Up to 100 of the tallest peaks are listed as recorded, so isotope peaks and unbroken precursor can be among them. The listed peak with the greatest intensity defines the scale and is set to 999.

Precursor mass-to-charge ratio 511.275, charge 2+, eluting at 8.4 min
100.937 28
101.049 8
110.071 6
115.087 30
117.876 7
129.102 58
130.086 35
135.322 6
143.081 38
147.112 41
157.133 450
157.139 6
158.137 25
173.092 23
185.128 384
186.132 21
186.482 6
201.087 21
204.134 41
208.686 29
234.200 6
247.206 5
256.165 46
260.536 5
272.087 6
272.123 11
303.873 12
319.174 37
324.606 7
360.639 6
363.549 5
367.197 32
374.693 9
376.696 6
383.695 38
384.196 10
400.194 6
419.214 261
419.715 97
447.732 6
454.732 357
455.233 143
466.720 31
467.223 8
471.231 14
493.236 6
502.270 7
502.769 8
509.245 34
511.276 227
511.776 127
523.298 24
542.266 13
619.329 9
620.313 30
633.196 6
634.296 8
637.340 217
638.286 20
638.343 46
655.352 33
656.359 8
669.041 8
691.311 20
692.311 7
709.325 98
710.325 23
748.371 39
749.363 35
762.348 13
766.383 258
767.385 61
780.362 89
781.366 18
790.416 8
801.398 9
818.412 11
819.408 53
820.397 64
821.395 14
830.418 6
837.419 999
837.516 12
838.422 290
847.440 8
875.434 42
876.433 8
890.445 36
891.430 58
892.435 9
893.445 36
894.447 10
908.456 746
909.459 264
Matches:
1. IAAENRYGK 99%
Intensity explained: 90%
Bonds covered: 8 of 8
Protein: Titin (TTN, Q8WZ42)
Protein's organism: Homo sapiens
Stretches of unproven order: none
Assignments:
m/z 115.087: internal AA-CO
m/z 129.102: y1-H2O
m/z 130.086: y1-NH3
m/z 143.081: internal AA
m/z 147.112: y1
m/z 157.133: a2
m/z 158.137: a2 isotope
m/z 173.092: internal AE-CO
m/z 185.128: b2
m/z 186.132: b2 isotope
m/z 201.087: internal AE
m/z 204.134: y2
m/z 256.165: b3
m/z 272.123: internal AAE
m/z 319.174: y5++
m/z 367.197: y3
m/z 374.693: y6-H2O++
m/z 383.695: y6++
m/z 384.196: y6++ isotope
m/z 400.194: internal ENR
m/z 419.214: y7++
m/z 419.715: y7++ isotope
m/z 454.732: y8++
m/z 455.233: y8++ isotope
m/z 471.231: internal AENR
m/z 502.270: prec-H2O++
m/z 502.769: prec-H2O++ isotope
m/z 511.276: prec++
m/z 511.776: prec++ isotope
m/z 523.298: y4
m/z 620.313: y5-NH3
m/z 637.340: y5
m/z 638.343: y5 isotope
m/z 655.352: b6
m/z 656.359: b6 isotope
m/z 748.371: y6-H2O
m/z 749.363: y6-NH3
m/z 766.383: y6
m/z 767.385: y6 isotope
m/z 790.416: a7
m/z 818.412: b7
m/z 819.408: y7-H2O
m/z 820.397: y7-NH3
m/z 821.395: y7-NH3 isotope
m/z 837.419: y7
m/z 838.422: y7 isotope
m/z 847.440: a8
m/z 875.434: b8
m/z 876.433: b8 isotope
m/z 890.445: y8-H2O
m/z 891.430: y8-NH3
m/z 892.435: y8-NH3 isotope
m/z 908.456: y8
m/z 909.459: y8 isotope

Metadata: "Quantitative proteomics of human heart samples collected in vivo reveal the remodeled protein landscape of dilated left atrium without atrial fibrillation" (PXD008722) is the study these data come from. The sample was obtained from Homo sapiens. Experimental condition: material: right atrium biopsy; clinical group: mitral valve regurgitation; fraction: 5. Peptides were generated by digestion with trypsin. Fragmentation: HCD; instrument: Q Exactive.